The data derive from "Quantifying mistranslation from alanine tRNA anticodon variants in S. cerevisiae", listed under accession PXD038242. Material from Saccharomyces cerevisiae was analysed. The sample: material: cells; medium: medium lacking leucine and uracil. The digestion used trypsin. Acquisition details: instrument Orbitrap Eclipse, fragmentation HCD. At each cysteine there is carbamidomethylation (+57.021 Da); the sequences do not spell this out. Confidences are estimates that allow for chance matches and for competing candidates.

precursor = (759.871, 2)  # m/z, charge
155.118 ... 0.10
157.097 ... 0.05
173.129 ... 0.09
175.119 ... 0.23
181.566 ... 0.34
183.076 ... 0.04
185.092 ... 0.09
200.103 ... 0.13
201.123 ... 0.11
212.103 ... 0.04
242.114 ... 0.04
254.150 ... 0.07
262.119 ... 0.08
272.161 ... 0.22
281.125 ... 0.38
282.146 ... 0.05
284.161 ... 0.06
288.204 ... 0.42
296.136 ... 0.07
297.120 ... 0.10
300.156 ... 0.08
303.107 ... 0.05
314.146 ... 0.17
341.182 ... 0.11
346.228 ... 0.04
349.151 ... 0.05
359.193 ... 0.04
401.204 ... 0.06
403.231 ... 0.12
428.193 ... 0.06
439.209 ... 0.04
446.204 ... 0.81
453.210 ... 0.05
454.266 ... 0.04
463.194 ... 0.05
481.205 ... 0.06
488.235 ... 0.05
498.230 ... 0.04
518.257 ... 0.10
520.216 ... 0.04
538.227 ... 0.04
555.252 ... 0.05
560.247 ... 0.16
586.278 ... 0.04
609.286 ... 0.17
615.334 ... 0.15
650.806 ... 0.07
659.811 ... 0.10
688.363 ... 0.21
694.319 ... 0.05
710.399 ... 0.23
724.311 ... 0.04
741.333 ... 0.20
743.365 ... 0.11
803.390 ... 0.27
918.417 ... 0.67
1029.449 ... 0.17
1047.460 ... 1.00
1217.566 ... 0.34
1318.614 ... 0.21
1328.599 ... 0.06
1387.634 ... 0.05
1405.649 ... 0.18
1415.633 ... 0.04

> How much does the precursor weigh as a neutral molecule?
The m/z less the proton mass (1.00728), all multiplied by 2, is 1517.727 Da.

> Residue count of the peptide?
The peptide is 12 residues long.

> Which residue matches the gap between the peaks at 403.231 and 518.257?
The observed gap, 115.026, agrees with the residue mass of aspartate (D), 115.027.

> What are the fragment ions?
175.119 y1 +R
288.204 y2 +I
403.231 y3 +D
518.257 y4 +D
688.363 y5 +K(ac)
803.390 y6 +D
918.417 y7 +D
1047.460 y8 +E
1217.566 y9 +K(ac)
609.286 y9²⁺
1318.614 y10 +T
659.811 y10²⁺
1405.649 y11 +S
201.123 b2 +IS
1029.449 y8-H2O
650.806 y10-H2O²⁺
1387.634 y11-H2O
694.319 y11-H2O²⁺
284.161 b3-H2O
454.266 b4-H2O
173.129 a2
254.150 internal TK(ac)-H2O
272.161 internal TK(ac)
282.146 internal K(ac)E-H2O
300.156 internal K(ac)E
341.182 internal STK(ac)-H2O
359.193 internal STK(ac)
401.204 internal TK(ac)E
488.235 internal STK(ac)E

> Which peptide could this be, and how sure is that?
1. ISTK(ac)EDDK(ac)DDIR - 90%